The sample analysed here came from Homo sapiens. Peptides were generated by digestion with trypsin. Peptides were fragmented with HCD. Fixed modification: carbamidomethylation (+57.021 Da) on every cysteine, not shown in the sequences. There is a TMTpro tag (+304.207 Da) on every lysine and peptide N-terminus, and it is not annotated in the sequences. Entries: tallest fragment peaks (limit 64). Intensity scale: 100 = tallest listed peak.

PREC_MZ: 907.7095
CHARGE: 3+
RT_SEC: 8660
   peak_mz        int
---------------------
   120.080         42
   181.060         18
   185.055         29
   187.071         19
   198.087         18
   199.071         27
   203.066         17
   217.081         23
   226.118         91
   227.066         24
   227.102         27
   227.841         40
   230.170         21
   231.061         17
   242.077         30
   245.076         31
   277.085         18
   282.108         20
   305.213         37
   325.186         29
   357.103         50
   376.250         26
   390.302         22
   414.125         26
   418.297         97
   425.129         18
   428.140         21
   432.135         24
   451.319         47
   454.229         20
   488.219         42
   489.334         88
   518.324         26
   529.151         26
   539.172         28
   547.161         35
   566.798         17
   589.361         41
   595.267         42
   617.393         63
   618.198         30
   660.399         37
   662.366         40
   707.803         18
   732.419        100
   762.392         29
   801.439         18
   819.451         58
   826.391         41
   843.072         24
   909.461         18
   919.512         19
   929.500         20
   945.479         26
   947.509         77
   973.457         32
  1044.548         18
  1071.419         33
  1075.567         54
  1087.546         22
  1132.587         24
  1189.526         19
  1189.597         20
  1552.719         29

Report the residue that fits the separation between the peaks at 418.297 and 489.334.
They sit 71.037 apart, and that matches alanine (A) (residue mass 71.037).

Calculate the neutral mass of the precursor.
Evaluating 3 × (m/z − 1.00728) gives 2720.107 Da.

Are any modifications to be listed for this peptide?
Yes. On the peptide: oxidation on M10 and phosphorylation on S19.

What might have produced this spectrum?
LAQDSQQGGM(+15.99)ESPQVEADS(+79.97)GDGD
Chance of being right: 98%
Other candidates: none

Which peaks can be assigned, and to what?
mz,ion
418.297,b1 +L
489.334,b2 +A
617.393,b3 +Q
732.419,b4 +D
819.451,b5 +S
947.509,b6 +Q
1075.567,b7 +Q
1132.587,b8 +G
1552.719,b12
432.135,y5-H3PO4
547.161,y6-H3PO4
618.198,y7-H3PO4
1071.419,y11-H3PO4
801.439,b5-H2O
929.500,b6-H2O
390.302,a1
919.512,a6
325.186,int. PQV
454.229,int. PQVE
305.213,intact tag